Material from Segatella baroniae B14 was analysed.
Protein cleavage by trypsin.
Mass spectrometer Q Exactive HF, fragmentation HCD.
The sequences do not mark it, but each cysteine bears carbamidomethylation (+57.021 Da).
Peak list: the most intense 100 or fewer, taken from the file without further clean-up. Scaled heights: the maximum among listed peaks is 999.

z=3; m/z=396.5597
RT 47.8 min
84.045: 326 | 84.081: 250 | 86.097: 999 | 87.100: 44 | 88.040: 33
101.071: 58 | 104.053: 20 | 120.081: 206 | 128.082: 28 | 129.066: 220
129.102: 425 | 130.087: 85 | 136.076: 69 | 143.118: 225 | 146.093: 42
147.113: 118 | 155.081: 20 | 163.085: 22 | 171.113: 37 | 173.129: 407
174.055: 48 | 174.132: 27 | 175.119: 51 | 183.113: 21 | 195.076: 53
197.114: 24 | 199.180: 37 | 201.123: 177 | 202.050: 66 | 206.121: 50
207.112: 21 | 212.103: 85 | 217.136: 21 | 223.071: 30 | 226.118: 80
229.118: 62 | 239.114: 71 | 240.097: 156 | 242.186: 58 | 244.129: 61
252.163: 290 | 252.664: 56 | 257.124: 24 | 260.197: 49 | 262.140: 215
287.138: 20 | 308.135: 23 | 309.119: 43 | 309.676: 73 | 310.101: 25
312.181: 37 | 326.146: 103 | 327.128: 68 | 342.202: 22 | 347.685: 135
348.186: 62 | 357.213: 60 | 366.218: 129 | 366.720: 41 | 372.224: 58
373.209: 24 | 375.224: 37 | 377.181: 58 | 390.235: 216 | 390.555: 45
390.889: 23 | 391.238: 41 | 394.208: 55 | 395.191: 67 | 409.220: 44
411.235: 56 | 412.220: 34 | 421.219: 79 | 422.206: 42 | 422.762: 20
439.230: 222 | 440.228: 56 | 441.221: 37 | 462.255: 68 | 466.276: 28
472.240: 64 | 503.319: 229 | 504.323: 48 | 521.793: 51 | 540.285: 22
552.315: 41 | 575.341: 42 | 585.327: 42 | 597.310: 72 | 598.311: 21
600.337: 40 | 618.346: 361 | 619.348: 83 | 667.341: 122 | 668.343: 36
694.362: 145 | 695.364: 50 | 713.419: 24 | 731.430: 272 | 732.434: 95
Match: QQSILDLKDK
Match confidence: almost certain, 99%
Monoisotopic mass: 1186.6558 Da
Precursor mass error: +1.3 ppm
Bond coverage: 8 of 9
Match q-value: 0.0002
From protein: Outer membrane efflux protein (PBR_0522, D8DYZ4)
Protein positions: 347-356
Neutral mass: 1186.657 Da
Residues whose order the peaks leave open: none
Fragment annotation: imm. Q-NH3 = 84.045; imm. K-NH3 = 84.081; imm. L/I = 86.097; imm. L/I isotope = 87.100; imm. D = 88.040; a1 = 101.071; y1-H2O = 129.102; y1-NH3 = 130.087; y1 = 147.113; internal SI-CO = 173.129; internal SI-CO isotope = 174.132; internal SI-H2O = 183.113; internal SI = 201.123; internal LD = 229.118; b2-H2O = 239.114; b2-NH3 = 240.097; internal LK = 242.186; y2-H2O = 244.129; y4^2+ = 252.163; y4^2+ isotope = 252.664; b2 = 257.124; y2 = 262.140; y5^2+ = 309.676; b3-H2O = 326.146; b3-NH3 = 327.128; internal ILD = 342.202; y6-H2O^2+ = 357.213; y6^2+ = 366.218; y6^2+ isotope = 366.720; y3-H2O = 372.224; y3-NH3 = 373.209; y3 = 390.235; parent-H2O^3+ = 390.555; parent-H2O^3+ isotope = 390.889; y3 isotope = 391.238; y7^2+ = 422.762; b4-H2O = 439.230; y8^2+ = 466.276; internal DLKD = 472.240; y4 = 503.319; y4 isotope = 504.323; y9-NH3^2+ = 521.793; b5-H2O = 552.315; y5-H2O = 600.337; y5 = 618.346; y5 isotope = 619.348; b6-H2O = 667.341; b6-H2O isotope = 668.343; y6-H2O = 713.419; y6 = 731.430; y6 isotope = 732.434